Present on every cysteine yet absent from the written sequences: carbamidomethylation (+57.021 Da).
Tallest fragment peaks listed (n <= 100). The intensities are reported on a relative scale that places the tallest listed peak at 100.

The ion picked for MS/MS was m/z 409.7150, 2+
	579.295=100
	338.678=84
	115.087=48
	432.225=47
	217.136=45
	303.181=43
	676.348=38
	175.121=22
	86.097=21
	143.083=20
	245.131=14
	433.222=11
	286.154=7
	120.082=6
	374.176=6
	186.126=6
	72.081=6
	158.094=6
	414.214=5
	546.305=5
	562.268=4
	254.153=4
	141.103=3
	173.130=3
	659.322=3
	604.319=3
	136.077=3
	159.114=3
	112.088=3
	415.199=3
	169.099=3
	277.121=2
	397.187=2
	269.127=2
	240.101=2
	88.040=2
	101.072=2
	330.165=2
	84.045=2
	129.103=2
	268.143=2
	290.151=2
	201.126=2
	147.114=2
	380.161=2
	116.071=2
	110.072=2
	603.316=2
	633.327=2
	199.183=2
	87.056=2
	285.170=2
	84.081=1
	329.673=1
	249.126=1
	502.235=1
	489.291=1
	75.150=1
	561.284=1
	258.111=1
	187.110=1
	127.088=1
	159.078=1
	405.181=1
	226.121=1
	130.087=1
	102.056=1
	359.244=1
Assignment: AAPFEQR - high
Chemical formula: C36H55N11O11
Theoretical neutral mass: 817.4083 Da
Protein: 5-methyltetrahydropteroyltriglutamate--homocysteine methyltransferase (MET6, P05694)
Measured neutral mass: 817.415 Da
Order not shown by the fragments: none
Assigned peaks: 84.045 Imm-E-H2O, 101.072 Imm-Q, 102.056 Imm-E, 112.088 Imm-R-NH3, 115.087 a2, 120.082 Imm-F, 141.103 AP-CO internal, 143.083 b2, 158.094 y1-NH3, 169.099 AP internal, 175.121 y1, 217.136 PF-CO internal, 240.101 EQ-H2O internal, 245.131 PF internal, 249.126 FE-CO internal, 258.111 EQ internal, 277.121 FE internal, 285.170 y2-H2O, 286.154 y2-NH3, 290.151 y4++, 303.181 y2, 329.673 y5-H2O++, 330.165 y5-NH3++, 338.678 y5++, 374.176 PFE internal, 405.181 FEQ internal, 414.214 y3-H2O, 415.199 y3-NH3, 432.225 y3, 502.235 PFEQ internal, 561.284 y4-H2O, 562.268 y4-NH3, 579.295 y4, 659.322 y5-NH3, 676.348 y5

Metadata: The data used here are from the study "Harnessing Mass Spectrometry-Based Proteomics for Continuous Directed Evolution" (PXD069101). Species: Saccharomyces cerevisiae. Conditions of this sample: method: nano C18 LC, Orbitrap Fusion DDA, label-free. Proteolysis was carried out with trypsin. Fragmentation mode: HCD.